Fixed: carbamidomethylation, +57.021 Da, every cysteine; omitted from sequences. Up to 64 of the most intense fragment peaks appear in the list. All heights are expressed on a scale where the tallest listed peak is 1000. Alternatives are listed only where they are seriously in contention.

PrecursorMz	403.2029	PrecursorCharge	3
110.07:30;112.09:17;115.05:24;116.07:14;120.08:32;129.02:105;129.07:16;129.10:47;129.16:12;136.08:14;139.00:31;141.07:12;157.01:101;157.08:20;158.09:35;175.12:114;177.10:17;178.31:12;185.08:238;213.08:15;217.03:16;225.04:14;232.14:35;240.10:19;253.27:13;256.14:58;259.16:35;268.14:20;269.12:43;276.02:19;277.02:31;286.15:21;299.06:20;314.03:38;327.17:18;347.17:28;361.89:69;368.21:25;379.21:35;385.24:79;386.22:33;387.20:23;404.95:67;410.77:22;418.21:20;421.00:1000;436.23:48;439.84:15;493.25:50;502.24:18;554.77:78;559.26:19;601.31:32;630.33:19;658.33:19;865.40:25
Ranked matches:
1. VSRSGGGGGGGFGR, probability 99%
Chemical formula: C48H78N20O17
Calculated monoisotopic mass: 1206.5854 Da
Error: +1.2 ppm
Explained intensity: 18%
Cleavages seen: 9 of 13
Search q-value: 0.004
Source protein: Keratin, type II cytoskeletal 5 (KRT5, P13647)
Residues: 35-48
Species: Homo sapiens
Neutral mass: 1206.587 Da
Peptide ends: one end was not made by the enzyme
Order not fixed by the main ion series: S2-R3, S4-G7
Peak annotations: imm R-17 = 112.09, imm F = 120.08, y1-17 = 158.09, y1 = 175.12, y2 = 232.14, y3 = 379.21, y4 = 436.23, y5 = 493.25, y12-18^2 = 502.24, y13^2 = 554.77, b7 = 601.31, a8 = 630.33, b8 = 658.33, y11 = 865.40

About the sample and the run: The biological source of the sample is Arabidopsis thaliana. Recorded for this sample: genotype: PRR9:PRR9-GFP transgenic; material: seedlings; treatment: blue light 40 µmol m-2 s-1; time: 5 h blue light from ZT0 (ZT5); medium: MS medium with 3% sucrose; extract: GFP-Trap immunoprecipitation of PRR9-GFP, on-bead trypsin digest. The sample was digested using trypsin. How were the spectra acquired? On Orbitrap Fusion Lumos, using HCD.